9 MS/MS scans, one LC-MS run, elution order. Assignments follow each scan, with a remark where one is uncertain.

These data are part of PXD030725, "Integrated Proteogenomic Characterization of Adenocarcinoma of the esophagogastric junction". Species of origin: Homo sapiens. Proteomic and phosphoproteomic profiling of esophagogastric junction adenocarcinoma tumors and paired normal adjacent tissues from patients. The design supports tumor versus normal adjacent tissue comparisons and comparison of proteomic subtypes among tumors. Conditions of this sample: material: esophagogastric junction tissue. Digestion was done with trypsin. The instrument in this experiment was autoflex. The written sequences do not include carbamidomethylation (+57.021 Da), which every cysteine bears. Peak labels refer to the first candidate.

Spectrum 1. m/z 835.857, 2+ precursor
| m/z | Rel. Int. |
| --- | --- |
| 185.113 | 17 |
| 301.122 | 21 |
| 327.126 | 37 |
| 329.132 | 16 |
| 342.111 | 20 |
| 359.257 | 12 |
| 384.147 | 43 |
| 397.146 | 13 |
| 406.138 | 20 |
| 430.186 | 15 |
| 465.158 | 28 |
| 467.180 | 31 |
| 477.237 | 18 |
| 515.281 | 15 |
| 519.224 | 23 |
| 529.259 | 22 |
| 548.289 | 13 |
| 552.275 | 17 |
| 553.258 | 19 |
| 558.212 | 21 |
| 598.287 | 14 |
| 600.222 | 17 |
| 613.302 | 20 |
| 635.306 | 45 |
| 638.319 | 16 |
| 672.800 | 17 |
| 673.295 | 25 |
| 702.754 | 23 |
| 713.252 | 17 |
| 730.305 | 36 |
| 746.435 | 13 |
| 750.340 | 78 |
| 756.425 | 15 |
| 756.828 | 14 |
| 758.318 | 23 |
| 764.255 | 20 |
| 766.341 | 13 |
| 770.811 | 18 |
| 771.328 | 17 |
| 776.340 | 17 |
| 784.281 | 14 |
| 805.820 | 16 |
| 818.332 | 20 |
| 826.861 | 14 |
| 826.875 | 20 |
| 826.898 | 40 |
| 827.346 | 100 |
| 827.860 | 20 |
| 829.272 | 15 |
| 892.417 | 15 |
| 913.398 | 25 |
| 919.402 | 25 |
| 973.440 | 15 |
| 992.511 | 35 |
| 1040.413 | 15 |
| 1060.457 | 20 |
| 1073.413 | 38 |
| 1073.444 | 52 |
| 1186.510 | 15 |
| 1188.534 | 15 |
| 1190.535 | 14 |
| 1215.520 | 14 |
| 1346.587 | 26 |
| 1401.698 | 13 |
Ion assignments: 827.35 = parent-NH3²⁺, 750.34 = y6, 1073.44 = y8, 635.31 = y5, 384.15 = b4, 327.13 = b3, 730.31 = y12²⁺, 467.18 = b5-H2O, 913.40 = y7, 758.32 = b7, 672.80 = y11²⁺, 1186.51 = y9, 826.86 = parent-H2O²⁺, 598.29 = b6, 756.83 = y13-H2O²⁺, 548.29 = y4
First choice: [Delta:H(2)C(2)]-NADGTICYDSTHYK
Reliability: 90%
Alternative assignments: none found
Protein match: Aldo-keto reductase family 1 member A1 (AKR1A1, P14550)
Position in protein: 128-141

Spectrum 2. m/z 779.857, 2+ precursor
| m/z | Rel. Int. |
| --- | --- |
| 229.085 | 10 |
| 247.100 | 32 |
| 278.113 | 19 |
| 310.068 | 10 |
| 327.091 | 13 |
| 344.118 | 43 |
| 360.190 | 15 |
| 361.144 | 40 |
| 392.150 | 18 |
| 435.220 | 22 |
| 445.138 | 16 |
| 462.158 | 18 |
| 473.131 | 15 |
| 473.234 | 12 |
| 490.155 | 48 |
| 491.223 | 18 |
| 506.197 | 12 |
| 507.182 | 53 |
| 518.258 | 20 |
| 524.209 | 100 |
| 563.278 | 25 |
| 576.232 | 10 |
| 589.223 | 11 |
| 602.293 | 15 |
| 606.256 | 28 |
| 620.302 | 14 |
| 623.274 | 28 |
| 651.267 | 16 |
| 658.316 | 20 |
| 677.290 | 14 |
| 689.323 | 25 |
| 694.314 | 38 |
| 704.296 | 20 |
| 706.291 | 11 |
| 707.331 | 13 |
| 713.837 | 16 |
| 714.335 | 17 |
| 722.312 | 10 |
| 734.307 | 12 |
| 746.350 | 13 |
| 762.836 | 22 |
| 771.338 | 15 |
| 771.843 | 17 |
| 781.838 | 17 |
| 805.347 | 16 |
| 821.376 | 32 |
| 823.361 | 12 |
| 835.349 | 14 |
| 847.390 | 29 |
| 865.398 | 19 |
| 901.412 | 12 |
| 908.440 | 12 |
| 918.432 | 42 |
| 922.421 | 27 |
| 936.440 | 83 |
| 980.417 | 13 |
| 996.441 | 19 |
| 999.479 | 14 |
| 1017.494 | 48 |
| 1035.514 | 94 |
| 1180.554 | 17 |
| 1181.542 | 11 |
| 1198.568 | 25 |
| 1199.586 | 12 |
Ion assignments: 524.21 = y4, 1035.51 = b11, 936.44 = b10, 507.18 = y4-NH3, 1017.49 = b11-H2O, 344.12 = y3-NH3, 918.43 = b10-H2O, 361.14 = y3, 694.31 = y6, 247.10 = y2, 847.39 = b9-H2O, 623.27 = y5, 606.26 = y5-NH3, 563.28 = b5, 689.32 = b7-H2O, 1198.57 = b12, 435.22 = b4, 865.40 = b9, 996.44 = y10, 278.11 = int. YN, 491.22 = int. VYNN, 771.84 = parent-NH3²⁺+i, 1180.55 = b12-H2O, 771.34 = parent-NH3²⁺, 360.19 = b3-H2O, 602.29 = b6-H2O, 677.29 = y6-NH3, 835.35 = y8-NH3, 620.30 = b6, 746.35 = b8-H2O, 707.33 = b7, 908.44 = a10, 506.20 = y4-H2O, 1181.54 = b12-NH3
First choice: ITYGQGSGTAVYNNN
Reliability: 99%
Alternative assignments: none found
Protein match: Olfactomedin-4 (OLFM4, Q6UX06)
Position in protein: 323-337

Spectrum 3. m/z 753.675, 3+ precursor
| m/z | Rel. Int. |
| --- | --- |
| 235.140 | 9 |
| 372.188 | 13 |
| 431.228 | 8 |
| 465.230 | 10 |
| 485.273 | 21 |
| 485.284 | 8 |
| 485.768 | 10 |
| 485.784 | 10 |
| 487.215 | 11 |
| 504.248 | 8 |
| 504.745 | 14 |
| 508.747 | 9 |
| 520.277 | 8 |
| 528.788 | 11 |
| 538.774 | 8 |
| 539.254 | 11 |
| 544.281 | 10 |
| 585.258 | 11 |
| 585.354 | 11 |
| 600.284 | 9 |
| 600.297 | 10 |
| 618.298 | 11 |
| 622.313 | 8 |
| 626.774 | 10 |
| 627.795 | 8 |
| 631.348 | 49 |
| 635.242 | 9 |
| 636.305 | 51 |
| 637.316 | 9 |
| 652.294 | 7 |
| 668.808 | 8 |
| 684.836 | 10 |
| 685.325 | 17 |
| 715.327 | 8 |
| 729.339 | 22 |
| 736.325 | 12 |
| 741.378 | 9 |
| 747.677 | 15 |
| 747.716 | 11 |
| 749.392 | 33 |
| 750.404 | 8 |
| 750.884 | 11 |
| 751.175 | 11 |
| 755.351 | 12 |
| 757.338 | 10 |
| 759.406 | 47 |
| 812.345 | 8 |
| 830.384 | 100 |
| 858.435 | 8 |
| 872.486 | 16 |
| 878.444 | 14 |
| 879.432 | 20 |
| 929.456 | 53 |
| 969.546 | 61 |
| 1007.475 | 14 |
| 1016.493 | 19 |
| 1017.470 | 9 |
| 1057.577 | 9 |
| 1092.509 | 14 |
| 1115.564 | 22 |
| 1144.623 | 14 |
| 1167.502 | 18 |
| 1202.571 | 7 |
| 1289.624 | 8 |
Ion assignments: 830.38 = y7, 929.46 = y8, 636.31 = b7, 749.39 = b8, 729.34 = y6, 1167.50 = b11, 747.68 = parent-H2O³⁺, 878.44 = b9, 1092.51 = y9, 1007.48 = b10, 372.19 = y3, 487.22 = y4, 618.30 = b7-H2O, 465.23 = y8²⁺, 626.77 = y10²⁺, 600.30 = y5, 715.33 = b13²⁺, 504.25 = b10²⁺
First choice: VHSPSGALEECYVTEIDQD[Dehydrated]K
Reliability: 70%
Alternative assignments: VHSPSGALEECYVTEID[Dehydrated]QDK [20%]
The fragments leave the site open.
Protein match: Filamin-A (FLNA, P21333)
Position in protein: 2368-2387

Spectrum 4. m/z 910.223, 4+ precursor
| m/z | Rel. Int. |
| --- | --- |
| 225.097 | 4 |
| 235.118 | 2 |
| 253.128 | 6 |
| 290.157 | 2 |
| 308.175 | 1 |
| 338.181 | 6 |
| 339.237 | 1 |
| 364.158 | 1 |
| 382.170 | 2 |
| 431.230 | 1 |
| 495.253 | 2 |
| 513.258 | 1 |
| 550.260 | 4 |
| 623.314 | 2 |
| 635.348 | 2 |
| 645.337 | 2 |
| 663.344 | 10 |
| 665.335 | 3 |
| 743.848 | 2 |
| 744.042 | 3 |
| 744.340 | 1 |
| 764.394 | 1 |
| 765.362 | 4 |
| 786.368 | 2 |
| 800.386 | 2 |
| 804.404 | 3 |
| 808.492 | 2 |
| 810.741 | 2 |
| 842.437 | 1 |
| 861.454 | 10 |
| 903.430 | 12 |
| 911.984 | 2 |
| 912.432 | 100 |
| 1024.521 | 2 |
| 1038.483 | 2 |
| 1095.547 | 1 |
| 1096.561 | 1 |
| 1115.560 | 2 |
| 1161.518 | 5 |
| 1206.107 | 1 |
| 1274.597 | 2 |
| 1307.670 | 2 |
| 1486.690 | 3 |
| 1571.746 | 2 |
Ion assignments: 861.45 = y7, 665.34 = y5, 1024.52 = y8, 1206.11 = b21-H2O²⁺, 764.39 = y6, 1095.55 = y9, 431.23 = y3
First choice: ELVLHYQHTSLVQHNDSLNVTLAYPVYAQQR at M+1
Reliability: 40%
Alternative assignments: ELVLHYQHTSLVQHNDSLN[Deamidated]VTLAYPVYAQQR [5%]; ELVLHYQHTSLVQHN[Deamidated]DSLNVTLAYPVYAQQR [5%]
The extra dalton could be deamidation or an isotope peak.

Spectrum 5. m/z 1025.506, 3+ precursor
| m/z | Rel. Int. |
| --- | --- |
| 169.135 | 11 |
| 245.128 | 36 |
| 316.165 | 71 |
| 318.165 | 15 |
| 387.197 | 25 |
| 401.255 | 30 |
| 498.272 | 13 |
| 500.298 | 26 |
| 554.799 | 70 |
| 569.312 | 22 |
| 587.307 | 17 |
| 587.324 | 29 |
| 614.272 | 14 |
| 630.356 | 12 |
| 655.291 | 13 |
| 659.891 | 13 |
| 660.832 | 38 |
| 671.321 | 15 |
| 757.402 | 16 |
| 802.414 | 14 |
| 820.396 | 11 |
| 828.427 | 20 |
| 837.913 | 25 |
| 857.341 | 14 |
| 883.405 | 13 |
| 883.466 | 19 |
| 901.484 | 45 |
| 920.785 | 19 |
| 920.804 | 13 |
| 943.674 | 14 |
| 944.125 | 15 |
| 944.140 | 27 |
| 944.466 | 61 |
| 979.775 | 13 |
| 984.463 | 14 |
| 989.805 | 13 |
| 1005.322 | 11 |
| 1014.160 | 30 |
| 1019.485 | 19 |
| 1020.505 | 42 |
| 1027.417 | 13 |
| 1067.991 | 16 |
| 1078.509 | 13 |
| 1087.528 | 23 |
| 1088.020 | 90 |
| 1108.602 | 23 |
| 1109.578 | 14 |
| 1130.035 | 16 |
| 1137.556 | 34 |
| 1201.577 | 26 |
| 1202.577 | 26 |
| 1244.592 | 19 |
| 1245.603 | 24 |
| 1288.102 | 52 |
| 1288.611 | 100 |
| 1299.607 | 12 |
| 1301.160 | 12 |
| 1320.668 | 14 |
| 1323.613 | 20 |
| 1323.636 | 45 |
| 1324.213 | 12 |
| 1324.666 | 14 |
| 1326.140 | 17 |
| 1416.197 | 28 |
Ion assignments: 1288.61 = y24²⁺+i, 316.17 = b3, 554.80 = y10²⁺, 1288.10 = y24²⁺, 1323.64 = y25²⁺, 901.48 = b9, 660.83 = y12²⁺, 245.13 = b2, 587.32 = b6, 1202.58 = b12, 500.30 = b5, 1108.60 = y10, 1087.53 = b11, 569.31 = b6-H2O, 883.47 = b9-H2O, 1019.49 = parent-H2O³⁺, 1244.59 = y23²⁺, 1067.99 = b21²⁺, 944.13 = y27³⁺, 671.32 = y5, 802.41 = b8, 1320.67 = y12, 1078.51 = y20-H2O²⁺
First choice: IMALASSQVGEDSLSHQPDPAIGVHLMDR
Reliability: 90%
Alternative assignments: none found
Protein match: GPI-anchor transamidase (PIGK, Q92643)
Position in protein: 220-248

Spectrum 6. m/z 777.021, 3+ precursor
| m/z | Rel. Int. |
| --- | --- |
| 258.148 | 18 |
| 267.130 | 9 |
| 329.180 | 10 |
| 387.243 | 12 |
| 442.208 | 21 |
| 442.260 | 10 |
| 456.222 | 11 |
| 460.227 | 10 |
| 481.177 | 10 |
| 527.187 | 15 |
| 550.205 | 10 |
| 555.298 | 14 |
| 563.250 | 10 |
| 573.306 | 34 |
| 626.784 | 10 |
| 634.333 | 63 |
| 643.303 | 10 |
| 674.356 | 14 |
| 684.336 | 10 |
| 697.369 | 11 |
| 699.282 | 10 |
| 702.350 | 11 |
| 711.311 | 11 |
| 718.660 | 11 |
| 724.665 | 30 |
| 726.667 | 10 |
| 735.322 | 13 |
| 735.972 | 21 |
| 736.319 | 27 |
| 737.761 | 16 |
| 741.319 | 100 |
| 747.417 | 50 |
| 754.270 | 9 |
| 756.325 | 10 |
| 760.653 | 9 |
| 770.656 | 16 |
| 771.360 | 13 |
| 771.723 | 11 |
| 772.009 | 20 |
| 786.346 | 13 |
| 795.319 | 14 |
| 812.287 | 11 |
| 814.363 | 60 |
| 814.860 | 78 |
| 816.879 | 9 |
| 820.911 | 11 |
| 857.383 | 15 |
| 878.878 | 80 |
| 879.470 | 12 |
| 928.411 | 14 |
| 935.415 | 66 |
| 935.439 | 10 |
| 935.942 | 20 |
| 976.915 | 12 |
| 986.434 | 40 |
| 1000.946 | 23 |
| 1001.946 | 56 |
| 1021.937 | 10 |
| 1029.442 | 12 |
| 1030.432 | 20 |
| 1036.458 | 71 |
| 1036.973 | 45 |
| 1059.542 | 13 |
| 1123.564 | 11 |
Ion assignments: 878.88 = y16²⁺, 814.86 = y15²⁺+i, 1036.46 = y19²⁺, 935.42 = y17²⁺, 814.36 = y15²⁺, 573.31 = b6, 1000.95 = y18²⁺, 442.21 = b5-H2O, 258.15 = b3, 857.38 = y7, 674.36 = a7, 555.30 = b6-H2O, 735.32 = y13²⁺, 771.36 = parent-NH3³⁺, 702.35 = b7, 684.34 = b7-H2O, 460.23 = b5, 563.25 = y5, 329.18 = b4
First choice: GTVAMLEGTFDGHGVFFSN[Deamidated]GER
Reliability: 85%
Alternative assignments: none found
Protein match: Cytochrome P450 2S1 (CYP2S1, Q96SQ9)
Position in protein: 102-123

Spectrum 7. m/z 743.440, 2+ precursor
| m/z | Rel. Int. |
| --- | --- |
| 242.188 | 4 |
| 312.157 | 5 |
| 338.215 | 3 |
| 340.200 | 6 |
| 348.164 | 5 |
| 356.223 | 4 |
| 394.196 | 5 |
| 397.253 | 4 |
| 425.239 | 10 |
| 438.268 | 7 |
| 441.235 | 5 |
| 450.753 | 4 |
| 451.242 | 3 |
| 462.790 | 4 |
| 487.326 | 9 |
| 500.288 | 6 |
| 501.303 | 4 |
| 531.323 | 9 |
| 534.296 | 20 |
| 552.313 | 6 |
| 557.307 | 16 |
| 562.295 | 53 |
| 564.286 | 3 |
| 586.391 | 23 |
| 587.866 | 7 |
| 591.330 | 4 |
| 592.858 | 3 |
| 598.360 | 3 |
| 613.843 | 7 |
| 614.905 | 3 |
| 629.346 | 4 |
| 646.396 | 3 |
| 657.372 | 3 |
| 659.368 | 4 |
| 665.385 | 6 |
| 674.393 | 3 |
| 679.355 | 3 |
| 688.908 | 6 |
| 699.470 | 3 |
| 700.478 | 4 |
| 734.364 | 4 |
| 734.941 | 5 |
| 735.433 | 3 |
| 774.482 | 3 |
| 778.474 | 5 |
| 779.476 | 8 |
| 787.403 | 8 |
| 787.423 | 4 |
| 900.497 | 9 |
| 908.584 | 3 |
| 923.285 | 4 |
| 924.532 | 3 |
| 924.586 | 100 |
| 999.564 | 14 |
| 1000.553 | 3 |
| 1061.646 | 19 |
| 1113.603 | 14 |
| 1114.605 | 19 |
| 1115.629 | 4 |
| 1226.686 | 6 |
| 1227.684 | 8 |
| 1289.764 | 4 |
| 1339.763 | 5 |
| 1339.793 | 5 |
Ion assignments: 924.59 = y8, 562.30 = b5, 586.39 = y5, 1061.65 = y9, 1114.61 = b10+i, 557.31 = b10²⁺, 1113.60 = b10, 999.56 = b9, 425.24 = b4, 487.33 = y4, 531.32 = y9²⁺, 900.50 = b8, 787.40 = b7, 1227.68 = b11+i, 613.84 = b11²⁺, 438.27 = int. PQIV, 587.87 = y10²⁺, 552.31 = int. PQIVN, 665.39 = y12-NH3²⁺, 500.29 = b9²⁺, 1226.69 = b11, 734.94 = parent-NH3²⁺, 1339.76 = b12, 312.16 = b3, 450.75 = b8²⁺, 462.79 = y8²⁺, 1289.76 = y11, 242.19 = y2-H2O, 699.47 = y6
First choice: [Delta:H(2)C(2)]-IGDLHPQIVNLLK
Reliability: 80%
Alternative assignments: none found

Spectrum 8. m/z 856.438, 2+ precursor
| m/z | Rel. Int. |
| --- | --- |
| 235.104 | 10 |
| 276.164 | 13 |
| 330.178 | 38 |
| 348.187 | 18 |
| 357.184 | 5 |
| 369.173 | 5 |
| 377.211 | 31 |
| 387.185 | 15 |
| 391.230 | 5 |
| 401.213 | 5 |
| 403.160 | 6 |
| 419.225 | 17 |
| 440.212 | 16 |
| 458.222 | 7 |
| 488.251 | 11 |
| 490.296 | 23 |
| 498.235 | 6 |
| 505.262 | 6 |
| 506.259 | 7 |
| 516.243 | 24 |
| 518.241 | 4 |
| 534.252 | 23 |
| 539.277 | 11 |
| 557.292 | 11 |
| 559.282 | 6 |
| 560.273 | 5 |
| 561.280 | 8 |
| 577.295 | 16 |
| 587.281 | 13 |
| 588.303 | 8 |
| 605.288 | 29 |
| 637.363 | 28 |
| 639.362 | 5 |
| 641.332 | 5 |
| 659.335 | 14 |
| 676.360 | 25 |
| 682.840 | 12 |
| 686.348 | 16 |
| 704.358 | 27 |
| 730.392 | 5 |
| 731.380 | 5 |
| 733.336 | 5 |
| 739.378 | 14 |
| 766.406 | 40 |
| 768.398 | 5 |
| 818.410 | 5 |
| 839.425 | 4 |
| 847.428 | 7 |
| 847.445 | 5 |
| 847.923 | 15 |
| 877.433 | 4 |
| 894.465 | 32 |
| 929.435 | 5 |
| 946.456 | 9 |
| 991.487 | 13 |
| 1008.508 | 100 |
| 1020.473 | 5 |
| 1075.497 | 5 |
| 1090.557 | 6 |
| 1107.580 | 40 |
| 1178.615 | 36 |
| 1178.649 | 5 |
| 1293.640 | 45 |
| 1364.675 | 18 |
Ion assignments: 1008.51 = y8, 1293.64 = y11, 1107.58 = y9, 766.41 = y6, 330.18 = b3-H2O, 1178.62 = y10, 894.47 = y7, 377.21 = y3, 605.29 = b6, 637.36 = y5, 704.36 = b7, 676.36 = a7, 516.24 = b5-H2O, 490.30 = y4, 534.25 = b5, 348.19 = b3, 1364.68 = y12, 419.23 = b4, 577.30 = a6, 686.35 = b7-H2O, 847.92 = parent-NH3²⁺, 387.19 = int. SLAD, 739.38 = y13²⁺, 587.28 = b6-H2O, 991.49 = y8-NH3, 276.16 = y2, 682.84 = y12²⁺, 235.10 = b2, 946.46 = b9, 847.43 = parent-H2O²⁺, 506.26 = a5, 1090.56 = y9-NH3, 401.21 = b4-H2O, 391.23 = a4, 818.41 = b8, 1075.50 = b10, 929.44 = b9-NH3, 877.43 = y7-NH3
First choice: FSLADAVNQEFLTTR
Reliability: 99%
Alternative assignments: none found
Protein match: Desmin (DES, P17661)
Position in protein: 91-105

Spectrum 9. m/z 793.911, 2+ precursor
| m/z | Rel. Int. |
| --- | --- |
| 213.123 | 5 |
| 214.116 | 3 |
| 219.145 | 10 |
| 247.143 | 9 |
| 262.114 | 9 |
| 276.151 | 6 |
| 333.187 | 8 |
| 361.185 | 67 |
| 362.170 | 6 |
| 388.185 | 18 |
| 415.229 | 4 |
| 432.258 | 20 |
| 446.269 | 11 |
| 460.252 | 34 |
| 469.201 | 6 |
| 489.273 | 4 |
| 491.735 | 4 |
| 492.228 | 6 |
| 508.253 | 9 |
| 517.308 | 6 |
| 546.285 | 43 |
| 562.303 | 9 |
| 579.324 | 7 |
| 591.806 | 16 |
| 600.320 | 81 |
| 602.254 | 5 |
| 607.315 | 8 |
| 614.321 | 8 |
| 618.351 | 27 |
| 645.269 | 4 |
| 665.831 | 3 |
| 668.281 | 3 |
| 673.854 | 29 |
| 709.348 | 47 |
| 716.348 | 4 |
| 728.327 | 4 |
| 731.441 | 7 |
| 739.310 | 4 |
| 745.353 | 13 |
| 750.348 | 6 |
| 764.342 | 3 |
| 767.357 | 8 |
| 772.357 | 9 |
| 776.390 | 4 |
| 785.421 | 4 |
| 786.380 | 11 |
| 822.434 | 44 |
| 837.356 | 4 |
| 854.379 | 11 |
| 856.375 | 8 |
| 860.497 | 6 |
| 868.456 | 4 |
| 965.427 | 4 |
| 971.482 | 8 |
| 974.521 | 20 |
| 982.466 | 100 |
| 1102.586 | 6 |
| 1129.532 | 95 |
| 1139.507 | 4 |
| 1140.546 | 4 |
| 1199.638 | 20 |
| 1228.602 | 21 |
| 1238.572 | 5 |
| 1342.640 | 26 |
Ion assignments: 600.32 = y11²⁺, 673.85 = y12²⁺, 618.35 = y6, 1199.64 = y11, 974.52 = y9, 388.19 = b3, 591.81 = y11-NH3²⁺, 446.27 = y4, 856.38 = b7, 333.19 = y3, 731.44 = y7, 517.31 = y5, 469.20 = int. PQDQ, 1102.59 = y10, 213.12 = a2, 728.33 = b6
First choice: [Delta:H(2)C(2)]-VDFPQDQLTALTGR
Reliability: 80%
Alternative assignments: none found